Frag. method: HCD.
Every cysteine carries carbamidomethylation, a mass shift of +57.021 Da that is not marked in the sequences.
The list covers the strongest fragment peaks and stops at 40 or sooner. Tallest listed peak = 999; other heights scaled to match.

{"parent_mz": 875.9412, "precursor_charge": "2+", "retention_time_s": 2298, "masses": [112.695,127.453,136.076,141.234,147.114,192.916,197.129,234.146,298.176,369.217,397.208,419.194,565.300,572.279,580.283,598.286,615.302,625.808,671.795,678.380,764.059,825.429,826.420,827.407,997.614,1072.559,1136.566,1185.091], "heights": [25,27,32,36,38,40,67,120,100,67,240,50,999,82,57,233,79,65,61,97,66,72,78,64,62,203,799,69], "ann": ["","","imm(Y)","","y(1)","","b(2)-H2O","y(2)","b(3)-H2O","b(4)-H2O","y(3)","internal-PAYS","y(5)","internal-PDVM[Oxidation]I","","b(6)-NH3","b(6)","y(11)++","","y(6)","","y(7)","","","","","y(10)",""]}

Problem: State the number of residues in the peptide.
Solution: 16 residues in total.

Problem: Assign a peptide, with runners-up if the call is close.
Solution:
1. LTTANNPDVM[Oxidation]IPAYSK, high

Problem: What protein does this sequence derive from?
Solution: Two pore channel protein 2 (TPCN2, Q8NHX9), residues 269 to 284.

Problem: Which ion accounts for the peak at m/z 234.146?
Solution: Peak at m/z 234.146, assigned y(2): the last 2 residues (SK), charge 1+.

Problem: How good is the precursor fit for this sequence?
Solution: That is an error of +4.1 ppm, since the calculated m/z is 875.9376.